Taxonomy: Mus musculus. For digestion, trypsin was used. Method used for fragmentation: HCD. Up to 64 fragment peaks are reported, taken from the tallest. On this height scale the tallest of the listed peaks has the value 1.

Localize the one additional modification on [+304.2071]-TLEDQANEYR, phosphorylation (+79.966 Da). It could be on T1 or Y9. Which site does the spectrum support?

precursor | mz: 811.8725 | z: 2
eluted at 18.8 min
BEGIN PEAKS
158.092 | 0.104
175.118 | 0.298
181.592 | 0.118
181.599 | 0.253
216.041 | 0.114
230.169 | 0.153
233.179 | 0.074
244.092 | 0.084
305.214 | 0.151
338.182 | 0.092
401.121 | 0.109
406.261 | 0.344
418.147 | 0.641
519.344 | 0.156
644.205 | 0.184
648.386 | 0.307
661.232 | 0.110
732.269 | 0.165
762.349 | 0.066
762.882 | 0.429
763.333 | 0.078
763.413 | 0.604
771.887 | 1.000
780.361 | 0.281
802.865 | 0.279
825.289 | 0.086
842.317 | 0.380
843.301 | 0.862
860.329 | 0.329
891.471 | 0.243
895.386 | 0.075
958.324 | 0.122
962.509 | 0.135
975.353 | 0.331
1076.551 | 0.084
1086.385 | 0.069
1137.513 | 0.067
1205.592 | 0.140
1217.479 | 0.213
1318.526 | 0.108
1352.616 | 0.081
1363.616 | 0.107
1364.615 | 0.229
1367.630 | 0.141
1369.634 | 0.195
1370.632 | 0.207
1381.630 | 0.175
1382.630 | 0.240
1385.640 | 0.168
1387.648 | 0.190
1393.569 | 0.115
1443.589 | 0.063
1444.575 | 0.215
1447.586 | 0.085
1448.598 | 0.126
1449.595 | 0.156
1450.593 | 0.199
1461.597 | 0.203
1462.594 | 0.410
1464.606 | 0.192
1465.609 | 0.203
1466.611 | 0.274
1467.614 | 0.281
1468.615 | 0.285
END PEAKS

The modification lies on Y9, hence [+304.2071]-TLEDQANEY[+79.9663]R. A fit to b1 at 406.261, y2 at 418.147 and b4 at 763.413 is obtained with Y9 and not with T1.

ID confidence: confident
Ions assigned:
- y1 +R, 175.12
- y2 +Y[+79.9663], 418.15
- y4 +NE, 661.23
- y5 +A, 732.27
- y6 +Q, 860.33
- y7 +D, 975.35
- y9 +LE, 1217.48
- b1 +[+304.2071]-T, 406.26
- b2 +L, 519.34
- b3 +E, 648.39
- b4 +D, 763.41
- b5 +Q, 891.47
- b6 +A, 962.51
- b7 +N, 1076.55
- b8 +E, 1205.59
- y1-NH3, 158.09
- y2-NH3, 401.12
- y4-NH3, 644.21
- y6-H2O, 842.32
- y6-NH3, 843.30
- y7-NH3, 958.32
- y8-H2O, 1086.39
- precursor-H3PO4++, 762.88
- precursor-H2O++, 802.87
- int DQ, 244.09
- imm. Y(ph), 216.04
- tag ion, 305.21